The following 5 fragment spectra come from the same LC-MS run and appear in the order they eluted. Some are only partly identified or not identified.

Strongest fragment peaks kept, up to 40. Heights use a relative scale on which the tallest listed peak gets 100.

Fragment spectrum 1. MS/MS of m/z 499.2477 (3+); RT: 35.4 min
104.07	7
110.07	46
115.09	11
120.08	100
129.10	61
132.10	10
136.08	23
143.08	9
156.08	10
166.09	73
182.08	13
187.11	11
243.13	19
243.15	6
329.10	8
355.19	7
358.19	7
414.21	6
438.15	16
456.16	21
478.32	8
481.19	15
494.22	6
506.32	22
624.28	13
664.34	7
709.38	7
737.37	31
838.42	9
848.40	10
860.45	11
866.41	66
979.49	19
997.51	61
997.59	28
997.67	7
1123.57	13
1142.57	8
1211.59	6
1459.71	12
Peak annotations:
120.08,immonium F
166.09,y1
115.09,a2
143.08,b2
1142.57,b10
1211.59,b11-H2O
Best match: AAKEKDIQEESTF
Confidence in the match: medium
Neutral mass: 1494.721 Da
Probably mixed in: HSRDGALEL, 2+, precursor 499.26. Ions: y1 132.10, b6 624.28, b7 737.37, y8 860.45, b8 866.41

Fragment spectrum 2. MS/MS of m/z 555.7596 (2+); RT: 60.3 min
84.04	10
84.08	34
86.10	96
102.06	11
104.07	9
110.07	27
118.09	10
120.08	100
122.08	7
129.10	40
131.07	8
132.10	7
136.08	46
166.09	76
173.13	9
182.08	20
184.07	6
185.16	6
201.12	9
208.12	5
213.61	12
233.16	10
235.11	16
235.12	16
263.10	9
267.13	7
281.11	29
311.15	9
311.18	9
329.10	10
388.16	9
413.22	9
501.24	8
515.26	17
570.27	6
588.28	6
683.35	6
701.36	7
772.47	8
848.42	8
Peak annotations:
120.08,immonium F
86.10,immonium L/I
166.09,y1
136.08,immonium Y
281.11,y2
110.07,immonium H
102.06,immonium E
84.04,immonium E-H2O
173.13,int. LS-CO
201.12,int. LS
388.16,b3
263.10,y2-H2O
501.24,b4
701.36,b6
588.28,b5
683.35,b6-H2O
570.27,b5-H2O
Best match: YSHLSLEDF
Confidence in the match: high
Calculated mass: 1109.5029 Da
Precursor error: +1.5 ppm
Matched intensity: 62%
Cleavages seen: 6 of 8
Neutral mass: 1109.505 Da
Stretches of unproven order: Y1-H3

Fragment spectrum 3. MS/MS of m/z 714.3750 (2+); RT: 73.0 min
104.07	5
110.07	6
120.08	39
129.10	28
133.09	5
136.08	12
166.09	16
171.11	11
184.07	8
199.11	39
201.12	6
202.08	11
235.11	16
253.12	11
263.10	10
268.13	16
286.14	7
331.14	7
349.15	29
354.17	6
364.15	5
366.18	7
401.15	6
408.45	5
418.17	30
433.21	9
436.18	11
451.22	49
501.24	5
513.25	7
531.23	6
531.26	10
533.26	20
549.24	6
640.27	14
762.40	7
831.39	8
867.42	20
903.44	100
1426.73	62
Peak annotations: no assignments
Best match: unassigned
Neutral mass: 1426.735 Da

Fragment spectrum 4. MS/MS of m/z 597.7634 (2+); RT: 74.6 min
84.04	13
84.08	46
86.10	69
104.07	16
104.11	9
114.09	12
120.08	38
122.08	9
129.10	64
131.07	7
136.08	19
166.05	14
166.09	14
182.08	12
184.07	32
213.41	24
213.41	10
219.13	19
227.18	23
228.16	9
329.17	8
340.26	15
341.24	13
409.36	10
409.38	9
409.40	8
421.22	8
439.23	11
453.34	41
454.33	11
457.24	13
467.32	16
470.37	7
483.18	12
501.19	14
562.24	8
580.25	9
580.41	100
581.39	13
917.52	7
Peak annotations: no assignments
Best match: unassigned
Neutral mass: 1193.512 Da

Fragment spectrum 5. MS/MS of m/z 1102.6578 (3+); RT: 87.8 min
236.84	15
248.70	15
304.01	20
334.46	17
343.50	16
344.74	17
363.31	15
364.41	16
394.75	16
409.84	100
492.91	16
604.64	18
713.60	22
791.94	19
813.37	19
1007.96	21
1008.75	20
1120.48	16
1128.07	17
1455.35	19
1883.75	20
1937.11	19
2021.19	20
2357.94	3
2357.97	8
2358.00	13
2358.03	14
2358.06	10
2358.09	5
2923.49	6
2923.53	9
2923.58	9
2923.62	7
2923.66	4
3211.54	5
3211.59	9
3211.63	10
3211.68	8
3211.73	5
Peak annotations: no assignments
Best match: unassigned
Neutral mass: 3304.952 Da

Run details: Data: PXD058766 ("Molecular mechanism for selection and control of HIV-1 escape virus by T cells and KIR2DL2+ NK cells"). The study's record names Homo sapiens and Human immunodeficiency virus 1. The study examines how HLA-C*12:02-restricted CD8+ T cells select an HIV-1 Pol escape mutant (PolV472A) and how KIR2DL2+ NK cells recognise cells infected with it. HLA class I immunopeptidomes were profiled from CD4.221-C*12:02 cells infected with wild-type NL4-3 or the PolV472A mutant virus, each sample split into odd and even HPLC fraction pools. Experimental condition: strain: CD4.221-C*12:02; material: B lymphoblastoid cells; treatment: HIV-1 NL4-3 PolV472A infection; genotype: virus Pol V472A mutant; time: 3 days post infection; extract: HLA class I peptides (W6/32 immunoprecipitation); fraction: odd fraction pool. Prep note: protease digestion skipped. Tandem mass spectra were obtained on Q Exactive HF.